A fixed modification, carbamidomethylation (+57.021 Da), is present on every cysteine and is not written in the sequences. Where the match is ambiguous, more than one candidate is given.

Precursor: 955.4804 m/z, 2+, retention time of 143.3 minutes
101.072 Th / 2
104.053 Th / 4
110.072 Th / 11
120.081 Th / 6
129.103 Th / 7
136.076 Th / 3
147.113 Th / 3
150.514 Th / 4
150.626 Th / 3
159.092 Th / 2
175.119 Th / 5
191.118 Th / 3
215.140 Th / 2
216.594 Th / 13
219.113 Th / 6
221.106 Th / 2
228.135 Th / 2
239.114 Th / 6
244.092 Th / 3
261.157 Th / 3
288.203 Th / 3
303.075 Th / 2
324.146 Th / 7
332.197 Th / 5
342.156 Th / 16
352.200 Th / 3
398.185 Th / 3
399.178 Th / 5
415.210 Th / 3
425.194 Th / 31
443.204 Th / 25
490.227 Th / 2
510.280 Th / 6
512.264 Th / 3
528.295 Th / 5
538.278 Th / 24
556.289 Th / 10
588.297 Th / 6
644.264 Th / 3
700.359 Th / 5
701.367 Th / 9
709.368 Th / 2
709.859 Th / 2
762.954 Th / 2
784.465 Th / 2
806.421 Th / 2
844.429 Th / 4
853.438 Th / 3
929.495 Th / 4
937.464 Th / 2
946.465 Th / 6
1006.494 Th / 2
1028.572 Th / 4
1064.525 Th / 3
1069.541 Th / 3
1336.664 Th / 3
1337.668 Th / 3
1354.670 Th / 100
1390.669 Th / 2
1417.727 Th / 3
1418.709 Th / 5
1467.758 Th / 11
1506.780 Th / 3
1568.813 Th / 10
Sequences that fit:
#1 GFHTIPSTDISMFTLSR [strong, 90%]
Mods: none
Theoretical neutral mass: 1908.9404 Da
Mass error: +3.1 ppm
Share of listed intensity explained: 68%
Cleavages seen: 6 of 16
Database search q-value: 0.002
Protein: Voltage-dependent calcium channel gamma-3 subunit (CACNG3, O60359)
Residues: 253-269
Neutral mass: 1908.946 Da
Ions assigned:
immonium M 104.053
immonium H 110.072
immonium F 120.081
y1 175.119
TI internal 215.140
HT-H2O internal 221.106
HT internal 239.114
b3-H2O 324.146
b3 342.156
HTI internal 352.200
a4 415.210
b4-H2O 425.194
b4 443.204
a5 528.295
b5-H2O 538.278
b5 556.289
y15-H2O++ 844.429
y15++ 853.438
parent-H2O++ 946.465
b10 1069.541
y12-H2O 1336.664
y12-H2O isotope 1337.668
y12 1354.670
y13 1467.758
y14 1568.813

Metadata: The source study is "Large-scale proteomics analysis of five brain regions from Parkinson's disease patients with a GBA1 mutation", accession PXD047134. The sample derives from Homo sapiens. Sample details: material: brain tissue; clinical group: idiopathic Parkinson's disease. The sample was digested using trypsin. Measured on Q Exactive HF (HCD).